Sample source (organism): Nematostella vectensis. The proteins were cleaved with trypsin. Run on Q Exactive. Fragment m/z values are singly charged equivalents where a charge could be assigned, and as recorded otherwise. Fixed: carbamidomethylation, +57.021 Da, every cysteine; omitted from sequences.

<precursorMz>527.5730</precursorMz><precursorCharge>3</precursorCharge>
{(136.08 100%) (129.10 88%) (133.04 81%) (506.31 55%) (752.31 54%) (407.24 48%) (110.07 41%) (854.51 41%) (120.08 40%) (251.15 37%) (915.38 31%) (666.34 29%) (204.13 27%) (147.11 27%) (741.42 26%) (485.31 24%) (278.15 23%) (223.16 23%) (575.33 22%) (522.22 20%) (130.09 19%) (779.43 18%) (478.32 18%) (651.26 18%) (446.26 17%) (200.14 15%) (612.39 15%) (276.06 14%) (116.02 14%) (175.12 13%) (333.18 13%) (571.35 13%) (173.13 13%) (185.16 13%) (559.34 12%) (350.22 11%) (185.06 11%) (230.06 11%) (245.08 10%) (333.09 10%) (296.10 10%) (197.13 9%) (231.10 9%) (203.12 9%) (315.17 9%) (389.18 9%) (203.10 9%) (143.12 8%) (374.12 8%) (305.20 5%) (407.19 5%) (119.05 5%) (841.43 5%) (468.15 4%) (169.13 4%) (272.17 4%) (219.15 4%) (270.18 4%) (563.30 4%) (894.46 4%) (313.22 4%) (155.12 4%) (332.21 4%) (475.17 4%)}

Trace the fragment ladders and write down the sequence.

Neutral mass 1579.697 Da (precursor m/z 527.5730, 3+).

y ladder from the C-terminus, baseline water + proton = 19.018:
y1 147.11: +128.09 = K
y2 278.15: +131.04 = M
y3 407.19: +129.04 = E
y4 522.22: +115.03 = D
y5 651.26: +129.04 = E
y6 752.31: +101.05 = T
y7 915.38: +163.07 = Y
Gap from the last y ion to MH+: 665.32 = an unassigned stretch

We read the b series from the N-terminus, starting from a proton (1.007):
b2 251.15: +250.14 = a gap that fits H + L/I (order open)
b3 350.22: +99.07 = V
b4 407.24: +57.02 = G
b5 506.31: +99.07 = V
b6 666.34: +160.03 = C(+57.02)

These steps get as far as [250.14 Da]VGVCYTEDEMK, leaving the gaps open.

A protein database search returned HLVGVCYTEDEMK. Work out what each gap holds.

HL weighs 250.143, for the gap of 250.14.
Peptide mass: 1579.701 Da (calculated).

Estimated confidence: almost certain, 99%
Peak annotations: immonium H = 110.07; y1-H2O = 129.10; y1-NH3 = 130.09; immonium C(cam) = 133.04; immonium Y = 136.08; y1 = 147.11; TE-CO internal = 203.10; a2 = 223.16; TE internal = 231.10; ED internal = 245.08; b2 = 251.15; LVG internal = 270.18; y2 = 278.15; b3-H2O = 332.21; b3 = 350.22; EDE internal = 374.12; y3-H2O = 389.18; y3 = 407.19; b4 = 407.24; TEDE internal = 475.17; a5 = 478.32; b5 = 506.31; y4 = 522.22; y5 = 651.26; b6 = 666.34; y6 = 752.31; y7 = 915.38